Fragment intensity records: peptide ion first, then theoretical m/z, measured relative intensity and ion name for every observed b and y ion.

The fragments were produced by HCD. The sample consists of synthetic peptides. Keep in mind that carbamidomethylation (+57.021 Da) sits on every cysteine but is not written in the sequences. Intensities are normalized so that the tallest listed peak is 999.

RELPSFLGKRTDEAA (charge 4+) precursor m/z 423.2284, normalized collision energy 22
[
(161.092,136) = y2
(286.151,442) = b2
(292.164,75) = b5(2+)
(399.235,999) = b3
(424.217,58) = y8(2+)
(431.226,363) = y12(3+)
(467.593,107) = b12(3+)
(480.759,337) = y9(2+)
(510.607,453) = b13(3+)
(534.286,763) = b14(3+)
(554.293,529) = y10(2+)
(583.320,289) = b5
(597.809,656) = y11(2+)
(646.336,553) = y12(2+)
(730.388,445) = b6
(765.407,55) = b13(2+)
(843.472,53) = b7
]

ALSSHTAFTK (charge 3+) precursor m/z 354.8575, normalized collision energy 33
[
(147.113,999) = y1
(185.128,226) = b2
(248.160,744) = y2
(352.690,604) = y6(2+)
(395.229,330) = y3
(396.206,198) = y7(2+)
(439.722,249) = y8(2+)
(466.266,330) = y4
(496.251,20) = b5
(496.264,20) = y9(2+)
(567.314,622) = y5
(597.299,30) = b6
(668.336,20) = b7
(704.373,180) = y6
(791.405,72) = y7
(878.437,45) = y8
]

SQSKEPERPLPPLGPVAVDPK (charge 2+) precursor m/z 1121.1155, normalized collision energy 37
[
(147.113,194) = y1
(216.098,98) = b2
(244.166,999) = y2
(303.130,43) = b3
(359.193,48) = y3
(529.298,47) = y5
(560.267,138) = b5
(625.330,59) = b11(2+)
(673.857,32) = b12(2+)
(730.399,37) = b13(2+)
(758.910,56) = b14(2+)
(807.436,32) = b15(2+)
(856.970,53) = b16(2+)
(892.489,39) = b17(2+)
(942.464,68) = b8
(999.536,78) = b19(2+)
(1089.630,32) = y11
(1152.601,114) = b10
(1459.790,49) = b13
(1516.812,63) = b14
(1998.065,153) = b19
]

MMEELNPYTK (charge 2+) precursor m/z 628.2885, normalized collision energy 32
[
(147.113,93) = y1
(248.160,203) = y2
(263.088,312) = b2
(392.131,136) = b3
(411.224,66) = y3
(508.277,999) = y4
(521.173,53) = b4
(622.320,339) = y5
(735.404,286) = y6
(864.446,381) = y7
(993.489,878) = y8
(1124.529,325) = y9
]

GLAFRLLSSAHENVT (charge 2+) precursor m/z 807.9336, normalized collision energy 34
[
(110.071,814) = imm(H)
(120.066,44) = y1
(171.113,64) = b2
(219.134,19) = y2
(242.150,62) = b3
(333.177,11) = y3
(508.798,17) = b10(2+)
(545.319,89) = b5
(577.327,479) = b11(2+)
(599.278,64) = y5
(613.828,16) = y11(2+)
(641.849,823) = b12(2+)
(658.404,38) = b6
(698.870,999) = b13(2+)
(748.404,179) = b14(2+)
(771.488,145) = b7
(844.380,32) = y8
(858.520,73) = b8
(945.552,178) = b9
(1016.589,970) = b10
(1070.548,16) = y10
(1153.648,133) = b11
(1226.649,12) = y11
(1282.690,48) = b12
(1396.733,14) = b13
]

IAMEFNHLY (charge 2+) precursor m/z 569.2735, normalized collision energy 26
[
(182.081,70) = y1
(185.128,607) = b2
(295.165,28) = y2
(316.169,61) = b3
(422.195,40) = b7(2+)
(432.224,83) = y3
(445.212,57) = b4
(477.213,264) = y7(2+)
(478.737,22) = b8(2+)
(512.732,24) = y8(2+)
(546.267,99) = y4
(693.336,300) = y5
(822.378,430) = y6
(843.382,127) = b7
(953.419,999) = y7
(956.466,42) = b8
(1024.456,622) = y8
]

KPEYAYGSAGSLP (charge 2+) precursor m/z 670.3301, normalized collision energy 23
[
(116.071,999) = y1
(226.155,27) = b2
(229.155,189) = y2
(355.198,16) = b3
(373.208,19) = y4
(484.230,50) = b9(2+)
(512.740,60) = b10(2+)
(518.261,43) = b4
(556.256,242) = b11(2+)
(589.298,56) = b5
(612.798,264) = b12(2+)
(752.361,41) = b6
(896.415,54) = b8
(967.452,55) = b9
(1024.473,47) = b10
(1111.505,367) = b11
(1224.589,581) = b12
]

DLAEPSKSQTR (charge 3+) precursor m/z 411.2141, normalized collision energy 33
[
(175.119,999) = y1
(229.118,192) = b2
(276.167,67) = y2
(353.696,87) = y6(2+)
(402.222,528) = y7(2+)
(404.225,89) = y3
(491.257,381) = y4
(502.262,79) = y9(2+)
(529.262,214) = b10(2+)
(619.352,200) = y5
(706.384,330) = y6
(741.378,94) = b7
(803.437,308) = y7
]

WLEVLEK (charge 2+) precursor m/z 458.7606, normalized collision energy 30
[
(147.113,370) = y1
(276.155,252) = y2
(300.171,178) = b2
(389.239,309) = y3
(429.213,61) = b3
(488.308,297) = y4
(528.282,74) = b4
(617.350,999) = y5
(641.366,134) = b5
(730.435,873) = y6
]